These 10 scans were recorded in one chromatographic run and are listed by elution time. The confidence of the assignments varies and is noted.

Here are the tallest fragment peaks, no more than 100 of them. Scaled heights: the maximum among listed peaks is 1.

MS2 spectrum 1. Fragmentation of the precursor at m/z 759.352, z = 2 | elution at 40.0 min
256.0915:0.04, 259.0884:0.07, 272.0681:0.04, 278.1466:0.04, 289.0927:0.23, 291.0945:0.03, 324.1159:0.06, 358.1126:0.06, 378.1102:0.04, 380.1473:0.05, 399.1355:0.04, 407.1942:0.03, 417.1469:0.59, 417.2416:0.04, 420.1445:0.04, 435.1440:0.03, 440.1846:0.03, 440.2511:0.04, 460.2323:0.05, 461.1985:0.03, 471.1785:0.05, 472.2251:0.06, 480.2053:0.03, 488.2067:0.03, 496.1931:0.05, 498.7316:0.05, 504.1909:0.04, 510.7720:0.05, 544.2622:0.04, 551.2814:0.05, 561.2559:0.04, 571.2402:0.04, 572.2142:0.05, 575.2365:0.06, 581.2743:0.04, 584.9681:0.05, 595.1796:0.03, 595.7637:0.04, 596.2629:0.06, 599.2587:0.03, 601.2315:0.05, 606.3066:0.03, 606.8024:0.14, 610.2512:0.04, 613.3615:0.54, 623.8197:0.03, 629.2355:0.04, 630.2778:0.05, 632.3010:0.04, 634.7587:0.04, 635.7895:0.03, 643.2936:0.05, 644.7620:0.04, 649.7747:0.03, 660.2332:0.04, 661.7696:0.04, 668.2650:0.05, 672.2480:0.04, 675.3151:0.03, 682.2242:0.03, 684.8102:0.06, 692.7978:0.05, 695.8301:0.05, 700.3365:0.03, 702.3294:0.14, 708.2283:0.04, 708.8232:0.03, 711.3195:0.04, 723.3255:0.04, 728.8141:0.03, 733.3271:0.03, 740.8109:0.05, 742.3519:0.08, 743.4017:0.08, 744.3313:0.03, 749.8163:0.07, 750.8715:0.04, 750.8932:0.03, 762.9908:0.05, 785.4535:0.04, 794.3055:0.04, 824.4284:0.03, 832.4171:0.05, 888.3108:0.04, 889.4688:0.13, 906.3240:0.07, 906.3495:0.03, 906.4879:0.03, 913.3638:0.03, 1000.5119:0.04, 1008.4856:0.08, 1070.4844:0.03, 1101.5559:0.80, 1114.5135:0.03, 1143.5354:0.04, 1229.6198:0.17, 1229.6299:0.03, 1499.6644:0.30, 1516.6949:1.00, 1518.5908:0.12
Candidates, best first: unidentified

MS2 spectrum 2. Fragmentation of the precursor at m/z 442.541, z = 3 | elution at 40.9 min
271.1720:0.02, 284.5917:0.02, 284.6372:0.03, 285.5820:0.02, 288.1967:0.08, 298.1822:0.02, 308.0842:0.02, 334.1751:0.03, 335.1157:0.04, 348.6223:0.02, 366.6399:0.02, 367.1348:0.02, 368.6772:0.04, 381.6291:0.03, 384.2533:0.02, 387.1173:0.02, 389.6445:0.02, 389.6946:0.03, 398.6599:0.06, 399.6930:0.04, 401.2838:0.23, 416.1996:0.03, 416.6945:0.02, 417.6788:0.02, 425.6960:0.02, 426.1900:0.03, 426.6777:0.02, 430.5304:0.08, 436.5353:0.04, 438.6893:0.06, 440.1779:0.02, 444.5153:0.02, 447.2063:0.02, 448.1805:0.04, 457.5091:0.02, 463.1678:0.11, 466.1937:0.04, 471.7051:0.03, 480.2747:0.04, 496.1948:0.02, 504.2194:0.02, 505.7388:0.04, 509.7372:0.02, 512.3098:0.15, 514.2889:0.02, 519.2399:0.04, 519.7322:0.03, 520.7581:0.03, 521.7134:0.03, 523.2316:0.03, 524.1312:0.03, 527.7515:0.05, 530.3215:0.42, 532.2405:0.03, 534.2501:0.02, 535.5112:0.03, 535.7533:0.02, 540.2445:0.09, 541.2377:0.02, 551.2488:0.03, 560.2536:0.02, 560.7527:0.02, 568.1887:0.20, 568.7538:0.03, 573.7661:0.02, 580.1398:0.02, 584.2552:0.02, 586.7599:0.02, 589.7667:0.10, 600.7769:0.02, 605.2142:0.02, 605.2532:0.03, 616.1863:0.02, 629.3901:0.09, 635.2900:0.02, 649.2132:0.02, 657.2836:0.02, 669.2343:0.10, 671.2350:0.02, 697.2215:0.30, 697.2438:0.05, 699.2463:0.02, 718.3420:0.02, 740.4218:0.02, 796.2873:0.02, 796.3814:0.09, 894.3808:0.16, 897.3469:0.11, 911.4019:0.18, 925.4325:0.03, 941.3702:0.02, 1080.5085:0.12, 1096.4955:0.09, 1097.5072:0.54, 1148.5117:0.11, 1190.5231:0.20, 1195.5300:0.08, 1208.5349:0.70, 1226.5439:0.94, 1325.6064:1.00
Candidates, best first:
- VESVDEVEIIR + a calcium ion in place of two protons (+37.947 Da) (site open), good
Peaks accounted for:
y2-17: 271.1720
y2: 288.1967
y3-17: 384.2533
y3: 401.2838
precursor-18(3+): 436.5353
y7-18(2+): 447.2063
y8(2+): 505.7388
y4-18: 512.3098
y4: 530.3215
y9-18(2+): 540.2445
b5: 568.1887
y10-17(2+): 605.2532
y5: 629.3901
a6: 669.2343
b6: 697.2215
y6-18: 740.4218
b7: 796.2873
y7-17: 894.3808
y7: 911.4019
y9: 1097.5072
y10-18: 1208.5349
y10: 1226.5439
precursor: 1325.6064

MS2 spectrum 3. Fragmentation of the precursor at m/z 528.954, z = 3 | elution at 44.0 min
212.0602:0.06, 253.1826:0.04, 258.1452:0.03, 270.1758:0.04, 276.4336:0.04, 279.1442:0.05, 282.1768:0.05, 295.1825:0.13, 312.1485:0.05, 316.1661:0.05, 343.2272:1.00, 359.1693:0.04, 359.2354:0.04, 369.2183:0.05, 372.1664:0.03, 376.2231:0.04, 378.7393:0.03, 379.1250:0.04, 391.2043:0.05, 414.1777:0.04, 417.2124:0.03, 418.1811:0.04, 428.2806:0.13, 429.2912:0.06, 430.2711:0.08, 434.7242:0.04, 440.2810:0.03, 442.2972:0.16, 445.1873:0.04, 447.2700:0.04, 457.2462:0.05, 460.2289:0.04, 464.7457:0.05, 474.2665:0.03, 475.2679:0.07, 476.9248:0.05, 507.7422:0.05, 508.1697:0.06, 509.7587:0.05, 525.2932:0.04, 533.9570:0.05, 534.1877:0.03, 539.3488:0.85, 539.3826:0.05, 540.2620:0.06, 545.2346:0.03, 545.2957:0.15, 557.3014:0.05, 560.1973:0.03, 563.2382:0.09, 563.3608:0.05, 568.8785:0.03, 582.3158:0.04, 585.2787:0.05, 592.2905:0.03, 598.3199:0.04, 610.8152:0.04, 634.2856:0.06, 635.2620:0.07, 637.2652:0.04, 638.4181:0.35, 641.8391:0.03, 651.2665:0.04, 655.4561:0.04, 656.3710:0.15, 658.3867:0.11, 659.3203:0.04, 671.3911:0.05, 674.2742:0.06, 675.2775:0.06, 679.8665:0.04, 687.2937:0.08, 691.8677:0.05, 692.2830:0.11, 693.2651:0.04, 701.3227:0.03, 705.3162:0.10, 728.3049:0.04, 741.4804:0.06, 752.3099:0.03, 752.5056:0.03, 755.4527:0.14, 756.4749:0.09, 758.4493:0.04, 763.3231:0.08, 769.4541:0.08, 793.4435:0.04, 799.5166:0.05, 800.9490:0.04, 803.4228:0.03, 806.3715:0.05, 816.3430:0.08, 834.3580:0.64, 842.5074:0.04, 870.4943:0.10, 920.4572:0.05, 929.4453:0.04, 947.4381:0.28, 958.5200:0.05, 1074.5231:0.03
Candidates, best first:
- AAGKFDDEIVPVPVK, firm
Elemental formula: C73H117N17O22 | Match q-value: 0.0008
Peaks accounted for:
y5(2+): 270.1758
y3: 343.2272
y4: 442.2972
a5: 447.2700
b5-18: 457.2462
b5: 475.2679
y5: 539.3488
y6: 638.4181
b7-18: 687.2937
b7: 705.3162
b8-18: 816.3430
b8: 834.3580
b9-18: 929.4453
b9: 947.4381

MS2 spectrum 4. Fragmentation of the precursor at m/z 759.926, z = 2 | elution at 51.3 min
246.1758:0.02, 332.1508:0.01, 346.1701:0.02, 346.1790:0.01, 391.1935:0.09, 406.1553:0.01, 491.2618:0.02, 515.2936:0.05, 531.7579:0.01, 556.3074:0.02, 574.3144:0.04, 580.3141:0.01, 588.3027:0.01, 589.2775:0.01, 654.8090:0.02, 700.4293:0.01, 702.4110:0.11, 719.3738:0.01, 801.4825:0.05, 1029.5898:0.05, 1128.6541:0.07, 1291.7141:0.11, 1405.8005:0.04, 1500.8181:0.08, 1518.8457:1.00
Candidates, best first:
- NLYVDLVKNDVVK, firm
Elemental formula: C69H115N17O21 | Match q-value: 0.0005
Peaks accounted for:
y2: 246.1758
b3: 391.1935
y9(2+): 515.2936
y5-18: 556.3074
y5: 574.3144
y6: 702.4110
y7: 801.4825
y9: 1029.5898
y10: 1128.6541
y11: 1291.7141
precursor: 1518.8457

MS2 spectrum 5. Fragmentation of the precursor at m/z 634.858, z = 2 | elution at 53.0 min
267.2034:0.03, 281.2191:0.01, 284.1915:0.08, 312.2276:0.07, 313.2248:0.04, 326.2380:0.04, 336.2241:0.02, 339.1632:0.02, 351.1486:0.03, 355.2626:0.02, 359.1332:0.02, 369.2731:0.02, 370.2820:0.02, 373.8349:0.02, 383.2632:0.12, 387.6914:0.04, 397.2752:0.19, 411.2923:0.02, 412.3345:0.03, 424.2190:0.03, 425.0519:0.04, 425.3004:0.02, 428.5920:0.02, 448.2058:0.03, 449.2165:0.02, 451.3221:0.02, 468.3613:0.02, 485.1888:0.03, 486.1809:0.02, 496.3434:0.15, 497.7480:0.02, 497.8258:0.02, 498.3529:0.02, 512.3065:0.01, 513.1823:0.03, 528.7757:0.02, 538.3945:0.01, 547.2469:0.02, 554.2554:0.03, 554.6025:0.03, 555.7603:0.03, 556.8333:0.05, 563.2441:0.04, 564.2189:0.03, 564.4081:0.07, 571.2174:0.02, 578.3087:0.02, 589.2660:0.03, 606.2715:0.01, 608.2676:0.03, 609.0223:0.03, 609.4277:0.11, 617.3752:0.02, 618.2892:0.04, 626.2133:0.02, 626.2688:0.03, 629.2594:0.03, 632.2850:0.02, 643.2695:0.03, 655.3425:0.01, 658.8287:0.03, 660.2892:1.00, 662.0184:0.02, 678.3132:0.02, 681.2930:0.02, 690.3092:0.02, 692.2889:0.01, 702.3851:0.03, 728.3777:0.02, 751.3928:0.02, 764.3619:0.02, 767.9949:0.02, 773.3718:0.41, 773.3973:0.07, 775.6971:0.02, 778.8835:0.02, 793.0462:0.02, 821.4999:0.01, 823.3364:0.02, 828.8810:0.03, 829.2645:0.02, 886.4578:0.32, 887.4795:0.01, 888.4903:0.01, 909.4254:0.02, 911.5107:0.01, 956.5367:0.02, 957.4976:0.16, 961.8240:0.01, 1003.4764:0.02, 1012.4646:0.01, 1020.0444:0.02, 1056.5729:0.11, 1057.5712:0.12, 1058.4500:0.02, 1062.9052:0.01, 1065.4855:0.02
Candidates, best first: no confident match

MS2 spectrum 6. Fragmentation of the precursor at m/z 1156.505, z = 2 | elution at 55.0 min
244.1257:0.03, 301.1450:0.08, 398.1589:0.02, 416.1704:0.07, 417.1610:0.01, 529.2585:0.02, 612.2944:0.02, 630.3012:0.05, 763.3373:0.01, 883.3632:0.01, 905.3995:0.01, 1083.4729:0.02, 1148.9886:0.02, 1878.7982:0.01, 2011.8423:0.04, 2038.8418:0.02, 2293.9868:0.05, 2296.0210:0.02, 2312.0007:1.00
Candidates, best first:
- SGIMC(cam)TIHAYTGDQM(ox)TLDGPQ, good
Elemental formula: C95H150N26O35S3 | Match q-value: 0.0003
Peaks accounted for:
y2: 244.1257
y3: 301.1450
y4-18: 398.1589
y4: 416.1704
y5: 529.2585
y6-18: 612.2944
y6: 630.3012
b7: 763.3373
b16-18(2+): 883.3632
y8: 905.3995
b20(2+): 1083.4729
b17-18: 1878.7982
b18: 2011.8423

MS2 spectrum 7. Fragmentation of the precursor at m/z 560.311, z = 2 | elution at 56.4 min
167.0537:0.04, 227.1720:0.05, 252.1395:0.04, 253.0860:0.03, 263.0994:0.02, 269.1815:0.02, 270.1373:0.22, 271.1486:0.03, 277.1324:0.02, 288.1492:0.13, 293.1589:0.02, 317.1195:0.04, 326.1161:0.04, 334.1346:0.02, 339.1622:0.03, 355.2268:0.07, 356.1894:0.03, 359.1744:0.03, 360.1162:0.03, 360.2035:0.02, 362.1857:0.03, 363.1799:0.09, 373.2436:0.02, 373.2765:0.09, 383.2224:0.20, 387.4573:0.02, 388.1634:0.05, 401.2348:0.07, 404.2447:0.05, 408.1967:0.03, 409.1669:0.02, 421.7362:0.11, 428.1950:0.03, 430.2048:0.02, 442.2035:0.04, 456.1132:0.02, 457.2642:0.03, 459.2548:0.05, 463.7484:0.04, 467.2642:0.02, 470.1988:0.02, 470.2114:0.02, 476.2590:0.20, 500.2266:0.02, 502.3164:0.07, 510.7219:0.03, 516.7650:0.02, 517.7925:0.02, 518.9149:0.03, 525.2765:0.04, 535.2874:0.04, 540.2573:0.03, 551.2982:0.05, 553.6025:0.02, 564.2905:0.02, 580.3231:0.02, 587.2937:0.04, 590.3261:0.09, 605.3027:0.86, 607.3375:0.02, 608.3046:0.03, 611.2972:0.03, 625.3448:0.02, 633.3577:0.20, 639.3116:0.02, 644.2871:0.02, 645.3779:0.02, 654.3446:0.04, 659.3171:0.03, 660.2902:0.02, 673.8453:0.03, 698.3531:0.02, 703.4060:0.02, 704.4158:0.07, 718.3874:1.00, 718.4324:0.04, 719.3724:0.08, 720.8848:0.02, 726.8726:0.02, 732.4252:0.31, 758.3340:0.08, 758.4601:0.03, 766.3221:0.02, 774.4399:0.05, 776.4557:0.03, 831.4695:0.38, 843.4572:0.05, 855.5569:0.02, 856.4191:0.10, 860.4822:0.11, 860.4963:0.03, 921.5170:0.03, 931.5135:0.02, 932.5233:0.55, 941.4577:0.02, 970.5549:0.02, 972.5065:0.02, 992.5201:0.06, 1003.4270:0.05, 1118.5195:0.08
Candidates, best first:
- SVTIIEIMGR at M+1, good
Elemental formula: C48H87N13O15S | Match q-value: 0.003
Peaks accounted for:
II internal: 227.1720
b3: 288.1492
y3: 363.1799
a4: 373.2436
b4-18: 383.2224
b4: 401.2348
TIIE internal: 457.2642
y4: 476.2590
precursor-17(2+): 551.2982
y5-18: 587.2937
y5: 605.3027
b6-18: 625.3448
y6: 718.3874
y7: 831.4695
y8: 932.5233

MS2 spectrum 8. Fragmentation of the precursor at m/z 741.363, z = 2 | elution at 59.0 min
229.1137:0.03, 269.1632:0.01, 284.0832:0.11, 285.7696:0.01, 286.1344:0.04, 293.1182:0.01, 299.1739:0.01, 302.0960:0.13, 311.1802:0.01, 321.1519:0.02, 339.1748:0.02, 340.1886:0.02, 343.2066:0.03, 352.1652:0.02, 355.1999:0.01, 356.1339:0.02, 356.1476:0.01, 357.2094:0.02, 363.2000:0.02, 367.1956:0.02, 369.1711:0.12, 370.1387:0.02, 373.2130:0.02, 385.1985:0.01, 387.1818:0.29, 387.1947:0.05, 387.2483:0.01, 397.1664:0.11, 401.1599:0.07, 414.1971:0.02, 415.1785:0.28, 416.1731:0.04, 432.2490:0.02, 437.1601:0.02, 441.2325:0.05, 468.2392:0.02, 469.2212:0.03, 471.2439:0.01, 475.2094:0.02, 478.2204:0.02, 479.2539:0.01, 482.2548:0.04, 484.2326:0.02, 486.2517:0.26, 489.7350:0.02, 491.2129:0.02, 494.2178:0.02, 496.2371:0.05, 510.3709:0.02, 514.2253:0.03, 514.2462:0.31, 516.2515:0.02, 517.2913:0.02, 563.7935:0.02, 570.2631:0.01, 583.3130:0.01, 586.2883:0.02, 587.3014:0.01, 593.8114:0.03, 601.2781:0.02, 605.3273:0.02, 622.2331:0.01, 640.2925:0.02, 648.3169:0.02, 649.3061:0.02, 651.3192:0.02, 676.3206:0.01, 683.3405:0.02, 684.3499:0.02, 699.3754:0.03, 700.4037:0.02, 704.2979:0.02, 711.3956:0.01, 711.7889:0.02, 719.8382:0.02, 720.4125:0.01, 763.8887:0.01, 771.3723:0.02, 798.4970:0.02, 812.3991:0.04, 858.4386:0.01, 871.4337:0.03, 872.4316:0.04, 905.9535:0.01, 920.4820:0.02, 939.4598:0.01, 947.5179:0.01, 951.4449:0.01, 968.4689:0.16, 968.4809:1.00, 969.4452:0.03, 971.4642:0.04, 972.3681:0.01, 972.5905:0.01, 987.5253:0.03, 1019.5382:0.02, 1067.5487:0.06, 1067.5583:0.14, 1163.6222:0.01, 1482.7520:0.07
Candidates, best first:
- EGDIVPGDITFYR, firm
Elemental formula: C67H100N16O22 | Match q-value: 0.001
Peaks accounted for:
b3-18: 284.0832
b3: 302.0960
y2-17: 321.1519
VPGD internal: 369.1711
a4: 387.1818
b4-18: 397.1664
b4: 415.1785
PGDIT internal: 484.2326
a5: 486.2517
b5-18: 496.2371
b5: 514.2462
y4: 586.2883
y11(2+): 648.3169
y5: 699.3754
y7: 871.4337
y8-17: 951.4449
y8: 968.4809
y9: 1067.5487
y10-17: 1163.6222

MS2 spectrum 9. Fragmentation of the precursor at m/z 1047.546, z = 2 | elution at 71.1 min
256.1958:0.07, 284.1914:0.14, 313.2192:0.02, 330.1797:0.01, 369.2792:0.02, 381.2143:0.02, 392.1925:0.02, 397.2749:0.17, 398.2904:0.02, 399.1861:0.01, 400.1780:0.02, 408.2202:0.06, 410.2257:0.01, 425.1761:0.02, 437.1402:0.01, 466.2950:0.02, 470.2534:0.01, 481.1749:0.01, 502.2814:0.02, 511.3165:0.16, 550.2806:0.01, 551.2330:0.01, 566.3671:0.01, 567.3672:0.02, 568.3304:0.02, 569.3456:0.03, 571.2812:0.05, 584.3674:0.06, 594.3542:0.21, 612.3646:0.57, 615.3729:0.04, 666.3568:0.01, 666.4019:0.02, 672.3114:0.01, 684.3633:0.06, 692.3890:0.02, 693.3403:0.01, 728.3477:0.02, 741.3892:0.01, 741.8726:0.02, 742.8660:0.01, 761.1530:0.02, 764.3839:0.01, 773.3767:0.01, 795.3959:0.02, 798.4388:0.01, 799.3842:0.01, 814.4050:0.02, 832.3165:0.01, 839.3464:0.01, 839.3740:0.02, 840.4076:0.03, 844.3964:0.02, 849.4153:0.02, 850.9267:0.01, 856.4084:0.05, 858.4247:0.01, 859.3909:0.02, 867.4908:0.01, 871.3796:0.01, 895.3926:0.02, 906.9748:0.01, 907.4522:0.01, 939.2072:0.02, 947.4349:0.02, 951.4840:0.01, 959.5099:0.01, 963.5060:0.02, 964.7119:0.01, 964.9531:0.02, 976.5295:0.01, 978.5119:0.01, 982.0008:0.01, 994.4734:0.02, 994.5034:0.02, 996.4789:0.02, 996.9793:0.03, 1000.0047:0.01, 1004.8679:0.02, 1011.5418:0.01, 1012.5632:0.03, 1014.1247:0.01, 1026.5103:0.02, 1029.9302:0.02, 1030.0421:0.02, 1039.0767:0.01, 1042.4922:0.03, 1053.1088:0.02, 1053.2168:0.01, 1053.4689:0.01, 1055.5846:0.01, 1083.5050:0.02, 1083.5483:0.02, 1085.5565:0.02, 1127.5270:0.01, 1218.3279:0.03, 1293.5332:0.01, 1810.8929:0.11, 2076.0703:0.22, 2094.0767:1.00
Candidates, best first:
- (cam)-ILINTPSSQGGIGDLYNFK, fair
Peaks accounted for:
a2: 256.1958
b2: 284.1914
a3: 369.2792
b3: 397.2749
NTPS internal: 400.1780
y3: 408.2202
YNF internal: 425.1761
b4: 511.3165
y4: 571.2812
a5: 584.3674
b5-18: 594.3542
b5: 612.3646
y5: 684.3633
b6-17: 692.3890
y13(2+): 693.3403
y14(2+): 741.8726
y6: 799.3842
y7-17: 839.3740
y16-18(2+): 840.4076
y16(2+): 849.4153
y7: 856.4084
y8-18: 951.4840
b9-17: 994.5034
b9: 1011.5418
y9: 1026.5103
y10: 1083.5483
y17: 1810.8929
precursor: 2094.0767

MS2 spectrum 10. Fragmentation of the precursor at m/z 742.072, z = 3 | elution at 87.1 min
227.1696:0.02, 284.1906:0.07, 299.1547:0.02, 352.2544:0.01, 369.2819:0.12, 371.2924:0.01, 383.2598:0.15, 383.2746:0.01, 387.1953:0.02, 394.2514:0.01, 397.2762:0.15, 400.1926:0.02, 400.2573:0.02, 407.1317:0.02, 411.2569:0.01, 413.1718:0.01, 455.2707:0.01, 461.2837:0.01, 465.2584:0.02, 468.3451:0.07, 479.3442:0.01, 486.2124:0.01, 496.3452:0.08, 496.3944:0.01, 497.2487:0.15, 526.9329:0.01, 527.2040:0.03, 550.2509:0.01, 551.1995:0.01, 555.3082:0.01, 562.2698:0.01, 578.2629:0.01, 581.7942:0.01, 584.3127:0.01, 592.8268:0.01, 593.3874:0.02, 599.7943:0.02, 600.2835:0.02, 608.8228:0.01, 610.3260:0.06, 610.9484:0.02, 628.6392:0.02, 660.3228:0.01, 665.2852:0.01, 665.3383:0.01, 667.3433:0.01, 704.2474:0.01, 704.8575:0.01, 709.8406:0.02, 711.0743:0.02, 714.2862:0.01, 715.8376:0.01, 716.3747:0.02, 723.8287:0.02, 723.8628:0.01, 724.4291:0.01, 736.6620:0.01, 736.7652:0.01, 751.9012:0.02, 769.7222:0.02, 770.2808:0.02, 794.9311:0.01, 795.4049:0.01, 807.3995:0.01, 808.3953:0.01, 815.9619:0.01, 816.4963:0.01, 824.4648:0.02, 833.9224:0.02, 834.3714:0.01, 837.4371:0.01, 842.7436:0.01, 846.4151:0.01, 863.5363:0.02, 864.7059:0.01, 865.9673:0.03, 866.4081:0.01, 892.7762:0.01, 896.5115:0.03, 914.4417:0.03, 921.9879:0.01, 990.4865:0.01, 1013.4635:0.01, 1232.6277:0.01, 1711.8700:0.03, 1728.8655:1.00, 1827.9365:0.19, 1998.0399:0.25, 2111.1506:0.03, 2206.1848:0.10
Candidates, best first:
- LLGIVPEANDGHLATLLPMLH, firm
Elemental formula: C101H166N26O28S | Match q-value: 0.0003 | Taxon: Homo sapiens
Peaks accounted for:
a4: 369.2819
b4: 397.2762
b5: 496.3452
y4: 497.2487
PEAND internal: 527.2040
y11-18(2+): 592.8268
b12(2+): 608.8228
y5: 610.3260
y13(2+): 716.3747
y14(2+): 751.9012
y15-18(2+): 807.3995
y7: 824.4648
y16-17: 1711.8700
y16: 1728.8655
y17: 1827.9365
y19: 1998.0399
y20: 2111.1506

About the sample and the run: Proteins were cut into peptides with trypsin.